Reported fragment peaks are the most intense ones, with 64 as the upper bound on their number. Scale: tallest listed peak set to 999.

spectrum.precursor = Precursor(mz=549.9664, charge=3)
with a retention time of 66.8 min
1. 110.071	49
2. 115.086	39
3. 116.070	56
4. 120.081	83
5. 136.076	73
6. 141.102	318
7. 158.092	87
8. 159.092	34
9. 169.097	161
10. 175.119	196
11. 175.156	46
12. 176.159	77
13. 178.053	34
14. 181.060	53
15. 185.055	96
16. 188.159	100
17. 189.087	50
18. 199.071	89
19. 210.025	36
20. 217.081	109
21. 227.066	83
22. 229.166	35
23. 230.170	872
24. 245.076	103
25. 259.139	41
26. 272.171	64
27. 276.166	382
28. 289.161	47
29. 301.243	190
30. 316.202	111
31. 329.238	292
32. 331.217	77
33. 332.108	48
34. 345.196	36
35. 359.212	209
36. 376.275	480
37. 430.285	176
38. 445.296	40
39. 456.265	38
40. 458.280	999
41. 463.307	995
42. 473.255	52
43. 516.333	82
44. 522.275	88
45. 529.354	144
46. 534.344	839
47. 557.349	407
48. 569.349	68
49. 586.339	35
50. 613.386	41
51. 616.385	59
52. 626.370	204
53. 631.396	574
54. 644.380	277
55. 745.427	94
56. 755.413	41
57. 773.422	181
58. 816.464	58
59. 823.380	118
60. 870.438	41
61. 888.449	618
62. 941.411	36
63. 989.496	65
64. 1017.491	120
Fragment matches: internal PA-CO = 141.102, internal PA = 169.097, internal SE-CO = 189.087, internal SE-H2O = 199.071, internal SE = 217.081, internal ED-H2O = 227.066, cleaved tag = 230.170, internal ED = 245.076, a1 = 301.243, y4++ = 316.202, b1 = 329.238, internal SED = 332.108, y1 = 376.275, a2 = 430.285, y2-H2O = 445.296, b2 = 458.280, y2 = 463.307, y3-H2O = 516.333, a3 = 529.354, y3 = 534.344, b3 = 557.349, y4-H2O = 613.386, a4 = 616.385, b4-H2O = 626.370, y4 = 631.396, b4 = 644.380, a5 = 745.427, b5-H2O = 755.413, b5 = 773.422, b6-H2O = 870.438, b6 = 888.449, a7 = 989.496, b7 = 1017.491
Suggested sequence: [TMT6plex]-VEVSEDEPASK[TMT6plex]
Reliability: 99%
Modifications: a TMT 6/10/11-plex tag on the N-terminus and a TMT 6/10/11-plex tag on K11; Molecular formula: C65[13C]8H120N14[15N]2O26; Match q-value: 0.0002; From protein: Surfeit locus protein 6 (SURF6, O75683); Residues: 203-213; Organism: Homo sapiens; Observed mass: 1646.877 Da; Stretches of unproven order: none

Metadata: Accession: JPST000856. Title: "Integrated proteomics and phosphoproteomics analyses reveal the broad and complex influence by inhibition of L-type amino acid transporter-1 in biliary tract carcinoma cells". Sample from Homo sapiens. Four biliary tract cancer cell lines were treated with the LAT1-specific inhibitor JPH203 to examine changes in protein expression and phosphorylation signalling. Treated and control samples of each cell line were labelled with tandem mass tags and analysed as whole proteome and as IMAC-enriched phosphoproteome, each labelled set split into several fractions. Experimental condition: strain: KKU-213; material: biliary tract cancer cells; extract: whole proteome. The peptides result from digestion with trypsin. The data come from Q Exactive.